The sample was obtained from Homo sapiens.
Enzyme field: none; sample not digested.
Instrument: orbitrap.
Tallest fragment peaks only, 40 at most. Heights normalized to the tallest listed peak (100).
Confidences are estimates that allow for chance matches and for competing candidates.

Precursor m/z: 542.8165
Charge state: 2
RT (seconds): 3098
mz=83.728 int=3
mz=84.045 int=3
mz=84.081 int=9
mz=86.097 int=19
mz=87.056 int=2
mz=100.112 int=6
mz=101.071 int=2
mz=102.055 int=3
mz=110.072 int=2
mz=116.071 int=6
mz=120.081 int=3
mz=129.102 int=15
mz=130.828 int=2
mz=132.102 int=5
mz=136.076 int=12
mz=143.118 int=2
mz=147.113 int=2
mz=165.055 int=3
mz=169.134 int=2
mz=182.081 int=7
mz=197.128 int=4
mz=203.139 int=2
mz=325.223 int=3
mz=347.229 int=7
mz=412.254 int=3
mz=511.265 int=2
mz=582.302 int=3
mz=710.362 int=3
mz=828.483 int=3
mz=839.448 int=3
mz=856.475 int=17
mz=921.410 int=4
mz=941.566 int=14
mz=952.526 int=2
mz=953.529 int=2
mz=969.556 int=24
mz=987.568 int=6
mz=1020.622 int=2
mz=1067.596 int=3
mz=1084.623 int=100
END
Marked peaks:
m/z 116.07: y1 +P
m/z 856.48: b7
m/z 969.56: b8 +I
m/z 839.45: b7-NH3
m/z 952.53: b8-NH3
m/z 828.48: a7
m/z 941.57: a8
m/z 1084.62: precursor
m/z 86.10: imm(L/I)
m/z 136.08: imm(Y)
m/z 953.53: b8-NH3 isotope
Best match: RPRPSVYIP 85%
Modifications: none | Bonds covered: 2 of 8 | Precursor neutral mass: 1083.618 Da